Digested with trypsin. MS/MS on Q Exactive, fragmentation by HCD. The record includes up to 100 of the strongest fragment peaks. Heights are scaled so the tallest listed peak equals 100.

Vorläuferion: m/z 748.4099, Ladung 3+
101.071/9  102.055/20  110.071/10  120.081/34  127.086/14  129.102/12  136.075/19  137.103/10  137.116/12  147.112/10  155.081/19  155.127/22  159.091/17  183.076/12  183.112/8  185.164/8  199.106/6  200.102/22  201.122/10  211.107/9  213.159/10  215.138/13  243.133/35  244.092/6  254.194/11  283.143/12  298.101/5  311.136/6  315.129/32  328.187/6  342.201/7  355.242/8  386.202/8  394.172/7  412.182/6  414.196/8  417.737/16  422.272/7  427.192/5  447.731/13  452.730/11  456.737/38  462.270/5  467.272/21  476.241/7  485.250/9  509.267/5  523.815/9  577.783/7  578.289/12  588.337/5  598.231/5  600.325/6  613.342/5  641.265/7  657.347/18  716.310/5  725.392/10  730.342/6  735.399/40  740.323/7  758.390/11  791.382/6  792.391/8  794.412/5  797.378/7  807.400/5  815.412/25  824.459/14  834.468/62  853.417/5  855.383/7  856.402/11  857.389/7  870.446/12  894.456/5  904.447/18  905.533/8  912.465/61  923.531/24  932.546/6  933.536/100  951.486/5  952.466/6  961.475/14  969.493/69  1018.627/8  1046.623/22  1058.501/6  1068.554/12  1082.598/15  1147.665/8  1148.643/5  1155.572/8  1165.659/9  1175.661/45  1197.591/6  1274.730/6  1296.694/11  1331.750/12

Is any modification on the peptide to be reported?
Yes; a heavy SILAC label on R4 and a heavy SILAC label on K22.

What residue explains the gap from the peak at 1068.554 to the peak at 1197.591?
The match is glutamate (E): gap 129.037, residue mass 129.043.

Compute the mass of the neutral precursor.
The value is 2242.208 Da, the product of (m/z − 1.00728) and 3.

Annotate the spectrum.
155.127 (y1 +K[Label:13C(6)15N(2)]) | 254.194 (y2 +V) | 355.242 (y3 +T) | 600.325 (y5 +NM) | 657.347 (y6 +G) | 758.390 (y7 +T) | 815.412 (y8 +G) | 912.465 (y9 +P) | 456.737 (y9(2+)) | 969.493 (y10 +G) | 485.250 (y10(2+)) | 1068.554 (y11 +V) | 1197.591 (y12 +E) | 422.272 (b4) | 735.399 (b7 +PTD) | 834.468 (b8 +V) | 417.737 (b8(2+)) | 933.536 (b9 +V) | 467.272 (b9(2+)) | 1046.623 (b10 +L) | 523.815 (b10(2+)) | 1175.661 (b11 +E) | 588.337 (b11(2+)) | 1274.730 (b12 +V) | 1331.750 (b13 +G) | 137.116 (y1-H2O) | 894.456 (y9-H2O) | 447.731 (y9-H2O(2+)) | 951.486 (y10-H2O) | 952.466 (y10-NH3) | 476.241 (y10-H2O(2+)) | 1018.627 (a10) | 1147.665 (a11) | 127.086 (int GP-CO) | 155.081 (int GP) | 183.112 (int TV-H2O) | 185.164 (int VL-CO) | 199.106 (int PT) | 201.122 (int TV) | 213.159 (int VL) | 215.138 (int LE-CO) | 243.133 (int LE) | 342.201 (int VLE) | 427.192 (int PGTGN) | 102.055 (imm. E)

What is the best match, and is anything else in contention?
AALR[Label:13C(6)15N(4)]PTDVVLEVGPGTGNMTVK[Label:13C(6)15N(2)] (secure, 99%)

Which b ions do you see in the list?
b4, b7, b8, b9, b10, b11, b12 and b13.